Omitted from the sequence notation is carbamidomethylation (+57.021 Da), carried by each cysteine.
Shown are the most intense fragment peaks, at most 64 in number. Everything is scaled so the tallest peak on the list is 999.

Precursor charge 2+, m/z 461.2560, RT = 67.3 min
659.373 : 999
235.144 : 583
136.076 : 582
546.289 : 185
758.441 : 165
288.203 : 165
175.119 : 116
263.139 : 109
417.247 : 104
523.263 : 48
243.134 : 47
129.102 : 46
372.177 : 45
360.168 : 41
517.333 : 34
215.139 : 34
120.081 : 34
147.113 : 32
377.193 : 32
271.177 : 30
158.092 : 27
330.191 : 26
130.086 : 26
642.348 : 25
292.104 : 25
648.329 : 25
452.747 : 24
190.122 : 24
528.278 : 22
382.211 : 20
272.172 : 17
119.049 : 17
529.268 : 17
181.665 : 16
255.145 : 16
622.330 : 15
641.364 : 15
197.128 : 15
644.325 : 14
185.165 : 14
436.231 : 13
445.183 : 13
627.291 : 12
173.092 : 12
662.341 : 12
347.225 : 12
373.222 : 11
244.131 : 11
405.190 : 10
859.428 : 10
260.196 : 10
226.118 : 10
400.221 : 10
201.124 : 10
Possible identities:
* YVLEELR, probability 99%
Modifications: none; Molecular formula: C42H68N10O13; Theoretical neutral mass: 920.4967 Da; Share of listed intensity explained: 83%; Backbone bonds with an ion: 6 of 6; Protein: Phosphoglucosamine mutase (glmM, P9WN41); Position in protein: 313-319; Measured neutral mass: 920.497 Da
Annotated peaks:
136.076 → imm Y
158.092 → y1-NH3
175.119 → y1
215.139 → internal LE-CO
235.144 → a2
243.134 → internal LE
263.139 → b2
271.177 → y2-NH3
288.203 → y2
330.191 → y5++
372.177 → internal LEE
400.221 → y3-NH3
417.247 → y3
452.747 → prec-NH3++
528.278 → y4-H2O
546.289 → y4
641.364 → y5-H2O
642.348 → y5-NH3
659.373 → y5
758.441 → y6

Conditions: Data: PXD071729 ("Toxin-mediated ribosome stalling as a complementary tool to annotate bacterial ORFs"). Taxonomy: Mycobacterium tuberculosis H37Rv. The proteins had been digested by trypsin. The instrument was Orbitrap Eclipse.